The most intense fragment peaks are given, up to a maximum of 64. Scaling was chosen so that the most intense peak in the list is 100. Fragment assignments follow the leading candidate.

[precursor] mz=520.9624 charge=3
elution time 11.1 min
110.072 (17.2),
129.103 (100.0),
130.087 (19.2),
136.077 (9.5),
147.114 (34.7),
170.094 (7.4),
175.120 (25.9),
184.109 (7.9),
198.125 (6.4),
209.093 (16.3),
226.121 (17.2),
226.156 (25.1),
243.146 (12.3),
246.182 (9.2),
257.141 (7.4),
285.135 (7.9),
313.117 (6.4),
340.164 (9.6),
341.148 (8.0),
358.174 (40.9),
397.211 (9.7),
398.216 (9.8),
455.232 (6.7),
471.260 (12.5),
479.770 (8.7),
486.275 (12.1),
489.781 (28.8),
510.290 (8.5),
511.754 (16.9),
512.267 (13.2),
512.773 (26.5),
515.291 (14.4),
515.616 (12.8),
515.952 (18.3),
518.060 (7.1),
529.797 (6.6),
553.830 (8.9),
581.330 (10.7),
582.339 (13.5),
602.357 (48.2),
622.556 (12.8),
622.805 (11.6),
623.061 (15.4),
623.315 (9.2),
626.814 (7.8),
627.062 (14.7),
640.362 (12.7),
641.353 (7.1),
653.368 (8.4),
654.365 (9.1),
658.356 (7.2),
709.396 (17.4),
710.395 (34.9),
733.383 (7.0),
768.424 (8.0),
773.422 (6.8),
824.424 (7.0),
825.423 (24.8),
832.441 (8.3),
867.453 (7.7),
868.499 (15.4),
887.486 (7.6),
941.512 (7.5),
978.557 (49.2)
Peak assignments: 110.07 (imm(H)), 129.10 (y1-H2O), 130.09 (y1-NH3), 147.11 (y1), 226.12 (b2-NH3), 243.15 (b2), 246.18 (y2), 340.16 (b3-H2O), 341.15 (b3-NH3), 358.17 (b3), 455.23 (b4), 486.28 (y4-NH3), 489.78 (y8 2+), 515.29 (p-NH3 3+), 529.80 (b9 2+), 553.83 (y9 2+), 602.36 (y10 2+), 640.36 (y5), 658.36 (b11 2+), 733.38 (int PLQHWA), 768.42 (y6), 978.56 (y8)
Call: NKDPKPLQHWAVK - 99%
Molecular formula: C72H113N21O18
Monoisotopic mass: 1559.8572 Da
Precursor mass error: +5.2 ppm
Intensity explained: 48%
Backbone bonds with an ion: 9 of 12
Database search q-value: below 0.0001
Protein match: Dihydropteroate synthase, DHPS (DEACI_1300, A0A8S0XC08)
Protein positions: 21-33
Taxon: Acididesulfobacillus acetoxydans
Order not fixed by the main ion series: N1-K2, P6-L7, W10-A11
Another precursor seems to contribute: GGTDGAALSYK (2+), giving 397.21 (y3), 581.33 (y5), 709.40 (y7), 824.42 (y8)

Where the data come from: This one is from Acididesulfobacillus acetoxydans. Experimental condition: strain: DSM 29876; material: cells; medium: anoxic basal medium with glycerol and yeast extract; time: mid-exponential phase; treatment: nitrate as electron acceptor (20 mM nitrate). Cleaved with trypsin. Fragmentation: HCD; instrument: Orbitrap Exploris 480.